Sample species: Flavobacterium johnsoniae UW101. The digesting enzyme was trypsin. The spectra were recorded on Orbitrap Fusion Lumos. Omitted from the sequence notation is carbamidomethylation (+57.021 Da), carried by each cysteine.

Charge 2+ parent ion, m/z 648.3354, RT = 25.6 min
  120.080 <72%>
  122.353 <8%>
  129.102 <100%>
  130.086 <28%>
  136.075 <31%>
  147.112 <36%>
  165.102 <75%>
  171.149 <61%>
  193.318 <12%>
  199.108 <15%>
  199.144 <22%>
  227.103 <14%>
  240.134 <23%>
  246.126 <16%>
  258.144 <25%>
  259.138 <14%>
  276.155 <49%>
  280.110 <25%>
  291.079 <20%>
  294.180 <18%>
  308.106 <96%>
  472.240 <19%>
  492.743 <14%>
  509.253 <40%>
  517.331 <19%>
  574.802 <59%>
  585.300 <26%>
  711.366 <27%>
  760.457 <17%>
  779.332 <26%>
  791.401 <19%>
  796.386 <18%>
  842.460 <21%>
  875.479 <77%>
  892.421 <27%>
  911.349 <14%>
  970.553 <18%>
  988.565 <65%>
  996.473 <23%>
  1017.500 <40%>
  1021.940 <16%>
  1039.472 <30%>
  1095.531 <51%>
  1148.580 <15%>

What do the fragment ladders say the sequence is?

Precursor (2+) at m/z 648.3354: neutral mass 1294.656 Da.

We read the y series from the C-terminus, starting from water plus a proton (19.018):
y1 147.112: +128.094 = K
y2 276.155: +129.043 = E
y4 517.331: +241.176 = a gap that fits K + L/I (order open)
y6 760.457: +243.126 = a gap that fits D + K, or R + S (order open)
y7 875.479: +115.022 = D
y8 988.565: +113.086 = L/I
y9 1148.580: +160.015 = C(+57.02)
MH+ exceeds the last y ion by 147.08, corresponding to F

Beginning at a proton (1.007), read the b ions from the N-terminus:
b2 308.106: +307.099 = a gap that fits C(+57.02) + F (order open)
b ion 779.332: +471.226 = a stretch of undetermined residues
b ion 892.421: +113.089 = L/I
Last b ion to MH+ minus water: 385.23 = a stretch of undetermined residues

From b 892.421, y 276.155 and the neutral mass: 128.09 = K

From these steps alone: FCLD(243.126 Da)LKEK. I and L are not distinguished.

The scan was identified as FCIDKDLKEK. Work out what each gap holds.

243.126 Da is KD, whose residues add up to 243.122.
Whole peptide: calculated 1294.659 Da, measured 1294.656.

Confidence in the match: 0.99
Peaks accounted for: 120.080 (immonium F) | 129.102 (y1-18) | 130.086 (y1-17) | 147.112 (y1) | 258.144 (y2-18) | 276.155 (y2) | 280.110 (a2) | 308.106 (b2) | 472.240 (internal IDKD) | 517.331 (y4) | 574.802 (y9^2) | 760.457 (y6) | 779.332 (b6) | 875.479 (y7) | 892.421 (b7) | 970.553 (y8-18) | 988.565 (y8) | 1148.580 (y9)